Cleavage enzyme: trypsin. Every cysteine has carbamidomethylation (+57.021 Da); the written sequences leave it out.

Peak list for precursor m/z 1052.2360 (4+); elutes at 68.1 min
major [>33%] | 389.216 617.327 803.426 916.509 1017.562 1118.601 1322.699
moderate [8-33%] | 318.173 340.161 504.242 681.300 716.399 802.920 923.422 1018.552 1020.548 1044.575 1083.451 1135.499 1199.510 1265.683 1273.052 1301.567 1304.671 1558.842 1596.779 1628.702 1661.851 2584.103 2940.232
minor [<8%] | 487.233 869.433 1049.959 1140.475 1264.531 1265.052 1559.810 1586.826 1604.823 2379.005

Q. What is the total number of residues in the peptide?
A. Length: 39 residues.

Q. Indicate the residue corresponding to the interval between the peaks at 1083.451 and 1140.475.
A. Spacing 57.024 -> glycine (G), residue mass 57.021.

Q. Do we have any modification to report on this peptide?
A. None to report.

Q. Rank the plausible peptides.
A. HAKDNDELCGPYEVHSSWSGQFGPGQGFTTLSVIDAGNK [near certain]

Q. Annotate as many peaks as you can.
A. y_8 (803.43) | y_13 (1322.70) | y_11 (1118.60) | y_6 (617.33) | y_10 (1017.56) | y_4 (389.22) | y_9 (916.51) | y_5 (504.24) | b_22(2+) (1273.05) | y_12 (1265.68) | b_23(2+) (1301.57) | y_17 (1661.85) | b_21(2+) (1199.51) | y_7 (716.40) | int(GPGQ) (340.16) | y_16(2+) (802.92) | y_3 (318.17) | b_23-18 (2584.10) | b_8 (923.42) | y_13-18 (1304.67) | b_6 (681.30) | b_9 (1083.45) | b_20(2+) (1135.50) | b_14 (1628.70) | y_16-18 (1586.83) | int(PGQGF) (487.23) | y_16 (1604.82) | b_10 (1140.48) | b_22-17(2+) (1264.53)

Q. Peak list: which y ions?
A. y3, y4, y5, y6, y7, y8, y9, y10, y11, y12, y13, y16 and y17.